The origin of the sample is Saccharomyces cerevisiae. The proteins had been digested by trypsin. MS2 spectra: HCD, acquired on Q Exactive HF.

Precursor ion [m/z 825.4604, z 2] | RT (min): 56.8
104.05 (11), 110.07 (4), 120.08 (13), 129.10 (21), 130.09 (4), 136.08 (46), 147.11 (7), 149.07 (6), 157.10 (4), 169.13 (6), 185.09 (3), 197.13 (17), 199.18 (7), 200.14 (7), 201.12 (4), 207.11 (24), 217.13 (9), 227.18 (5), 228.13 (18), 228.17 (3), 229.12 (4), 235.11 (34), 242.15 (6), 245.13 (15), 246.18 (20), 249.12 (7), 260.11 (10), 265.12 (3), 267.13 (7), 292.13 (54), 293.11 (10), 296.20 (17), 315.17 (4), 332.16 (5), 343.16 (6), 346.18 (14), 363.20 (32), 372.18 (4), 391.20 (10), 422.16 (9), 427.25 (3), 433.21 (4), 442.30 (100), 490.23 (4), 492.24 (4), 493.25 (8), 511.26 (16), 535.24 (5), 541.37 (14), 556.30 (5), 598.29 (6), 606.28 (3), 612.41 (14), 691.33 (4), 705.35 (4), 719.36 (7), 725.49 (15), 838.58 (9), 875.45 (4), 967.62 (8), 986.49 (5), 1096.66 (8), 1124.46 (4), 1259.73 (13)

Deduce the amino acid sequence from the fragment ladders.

A precursor at m/z 825.4604 with charge 2+ means a neutral mass of 1648.906 Da.

y ladder as read from the C-terminus, with water plus a proton (19.018) as the base:
y1 147.11: +128.09 = K
y2 246.18: +99.07 = V
y4 442.30: +196.12 = maybe P + V; order not shown
y5 541.37: +99.07 = V
y6 612.41: +71.04 = A
y7 725.49: +113.08 = L/I
y8 838.58: +113.09 = L/I
y9 967.62: +129.04 = E
y10 1096.66: +129.04 = E
y11 1259.73: +163.07 = Y
Mass difference, last y ion to MH+: 390.18 = an open gap

b-ion series, N-terminus onward, starting at 1.007 (a proton):
b2 235.11: +234.10 = maybe A + Y, or F + S, or H + P; order not shown
b3 292.13: +57.02 = G
b4 391.20: +99.07 = V

Sequence with mass gaps: {234.10}GVYEELLAV{196.12}VK. Leu and Ile weigh the same, so both are written L.

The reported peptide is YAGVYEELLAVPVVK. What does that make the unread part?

Gap 234.10 -> YA (234.100)
Gap 196.12 -> PV (196.121)
The peptide's calculated mass is 1648.908 Da.

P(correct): 0.99
Interpreted peaks: 442.30 = y4; 292.13 = b3; 136.08 = imm(Y); 235.11 = b2; 363.20 = a4; 207.11 = a2; 129.10 = y1-18; 246.18 = y2; 228.13 = int(AGV); 197.13 = int(VP); 296.20 = int(VPV); 725.49 = y7; 612.41 = y6; 541.37 = y5; 1259.73 = y11; 391.20 = b4; 838.58 = y8; 422.16 = int(YEE); 967.62 = y9; 1096.66 = y10; 147.11 = y1; 199.18 = int(LL-28); 169.13 = int(VP-28); 535.24 = int(YEEL); 227.18 = int(LL); 130.09 = y1-17; 372.18 = int(EEL); 157.10 = int(GV); 228.17 = y2-18; 427.25 = int(ELLA)